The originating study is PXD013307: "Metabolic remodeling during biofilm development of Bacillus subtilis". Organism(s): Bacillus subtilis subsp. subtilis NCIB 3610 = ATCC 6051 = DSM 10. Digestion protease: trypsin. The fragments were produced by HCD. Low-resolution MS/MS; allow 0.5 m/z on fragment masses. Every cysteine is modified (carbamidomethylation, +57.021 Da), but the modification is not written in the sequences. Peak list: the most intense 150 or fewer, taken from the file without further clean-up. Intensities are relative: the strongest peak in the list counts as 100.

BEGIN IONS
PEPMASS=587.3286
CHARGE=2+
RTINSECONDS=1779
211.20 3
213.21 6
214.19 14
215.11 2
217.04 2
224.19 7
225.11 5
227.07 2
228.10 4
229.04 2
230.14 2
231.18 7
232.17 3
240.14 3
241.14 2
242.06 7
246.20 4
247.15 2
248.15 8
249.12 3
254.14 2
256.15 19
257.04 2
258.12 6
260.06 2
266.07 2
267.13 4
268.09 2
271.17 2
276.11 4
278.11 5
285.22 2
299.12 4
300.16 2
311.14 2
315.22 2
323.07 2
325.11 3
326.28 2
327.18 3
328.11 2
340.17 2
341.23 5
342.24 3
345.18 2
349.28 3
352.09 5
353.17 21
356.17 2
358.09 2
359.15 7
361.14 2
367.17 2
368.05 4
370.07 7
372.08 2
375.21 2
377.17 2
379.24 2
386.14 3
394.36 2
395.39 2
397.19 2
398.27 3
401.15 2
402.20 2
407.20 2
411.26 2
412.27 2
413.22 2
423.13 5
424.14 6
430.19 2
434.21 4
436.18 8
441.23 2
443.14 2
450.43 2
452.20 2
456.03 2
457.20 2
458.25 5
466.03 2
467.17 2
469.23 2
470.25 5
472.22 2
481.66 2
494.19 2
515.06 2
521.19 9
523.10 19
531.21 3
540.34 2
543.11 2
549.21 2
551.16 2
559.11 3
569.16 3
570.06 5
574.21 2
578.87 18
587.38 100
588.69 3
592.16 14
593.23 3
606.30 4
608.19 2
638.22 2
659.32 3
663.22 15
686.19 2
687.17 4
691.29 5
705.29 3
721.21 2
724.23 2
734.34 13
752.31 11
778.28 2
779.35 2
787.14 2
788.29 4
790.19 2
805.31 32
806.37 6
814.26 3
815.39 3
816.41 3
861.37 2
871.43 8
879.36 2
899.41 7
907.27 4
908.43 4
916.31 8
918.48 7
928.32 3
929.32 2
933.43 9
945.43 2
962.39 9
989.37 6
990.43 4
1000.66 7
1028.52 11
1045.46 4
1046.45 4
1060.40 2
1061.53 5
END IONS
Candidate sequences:
1. LAAINVASGETK: 99%
PTMs: none; Theoretical neutral mass: 1172.6401 Da; Explained intensity: 19%; Bonds covered: 9 of 11; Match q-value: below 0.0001; Protein: Uncharacterized lipoprotein YqgU (yqgU, P54498); Position in protein: 294-305; Protein's organism: Bacillus subtilis; Neutral mass: 1172.643 Da; Residues the ladder does not order: L1-A2, T11-K12
Assignments:
- 228.10: a3
- 230.14: y2-H2O
- 248.15: y2
- 256.15: b3
- 341.23: a4
- 359.15: y3-H2O
- 377.17: y3
- 434.21: y4
- 521.19: y5
- 574.21: y6-H2O
- 592.16: y6
- 593.23: y6 iso1
- 691.29: y7
- 805.31: y8
- 806.37: y8 iso1
- 908.43: b10-H2O
- 918.48: y9
- 989.37: y10
- 990.43: y10 iso1